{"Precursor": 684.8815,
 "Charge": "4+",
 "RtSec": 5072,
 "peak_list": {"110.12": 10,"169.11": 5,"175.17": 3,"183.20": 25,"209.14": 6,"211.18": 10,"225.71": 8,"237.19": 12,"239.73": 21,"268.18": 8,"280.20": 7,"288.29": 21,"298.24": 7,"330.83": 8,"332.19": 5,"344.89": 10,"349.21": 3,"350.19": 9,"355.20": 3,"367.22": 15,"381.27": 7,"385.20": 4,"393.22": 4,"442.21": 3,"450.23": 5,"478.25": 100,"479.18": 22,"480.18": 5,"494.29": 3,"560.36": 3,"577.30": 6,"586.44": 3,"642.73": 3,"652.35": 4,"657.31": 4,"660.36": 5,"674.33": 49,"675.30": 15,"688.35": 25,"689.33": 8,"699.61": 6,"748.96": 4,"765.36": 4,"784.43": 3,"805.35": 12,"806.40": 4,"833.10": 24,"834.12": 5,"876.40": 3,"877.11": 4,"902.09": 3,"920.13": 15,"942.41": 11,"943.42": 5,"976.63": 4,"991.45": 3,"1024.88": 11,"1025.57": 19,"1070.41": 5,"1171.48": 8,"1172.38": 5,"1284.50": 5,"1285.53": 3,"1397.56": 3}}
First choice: HVLQPLPLSSPAVIITQHMPPGFTR (confidence 0.99)
Modifications: none; Formula: C126H202N34O32S; Monoisotopic mass: 2735.4945 Da; Mass error: +0.9 ppm; Matched intensity: 72%; Backbone bonds with an ion: 20 of 24; Observed mass: 2735.497 Da
Assigned peaks:
175.17 y1
577.30 y5
674.33 y6
805.35 y7
942.41 y8
1070.41 y9
1171.48 y10
586.44 y10(2+)
1284.50 y11
1397.56 y12
699.61 y12(2+)
748.96 y13(2+)
784.43 y14(2+)
833.10 y15(2+)
876.40 y16(2+)
920.13 y17(2+)
976.63 y18(2+)
1024.88 y19(2+)
237.19 b2
350.19 b3
478.25 b4
239.73 b4(2+)
288.29 b5(2+)
688.35 b6
344.89 b6(2+)
393.22 b7(2+)
657.31 y6-NH3
332.19 b3-H2O
209.14 a2
660.36 a6
479.18 b4+i
675.30 y6+i
689.33 b6+i
806.40 y7+i
943.42 y8+i
1172.38 y10+i
1285.53 y11+i

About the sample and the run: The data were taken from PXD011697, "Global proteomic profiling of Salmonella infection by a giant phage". The biological material was derived from Salmonella phage SPN3US. Cells pelleted, boiled in SDS buffer, separated on 12% SDS-PAGE, each lane cut into six slices, reduced (TCEP), alkylated (iodoacetamide), trypsin digested in gel; HPLC-ESI-MS/MS on Orbitrap Fusion Lumos. Experimental condition: material: cells; medium: M9CA medium with glucose. Cleavage enzyme: trypsin. Tandem mass spectra were obtained on Orbitrap Fusion Lumos. MS2 resolution: low (0.5 m/z tolerance).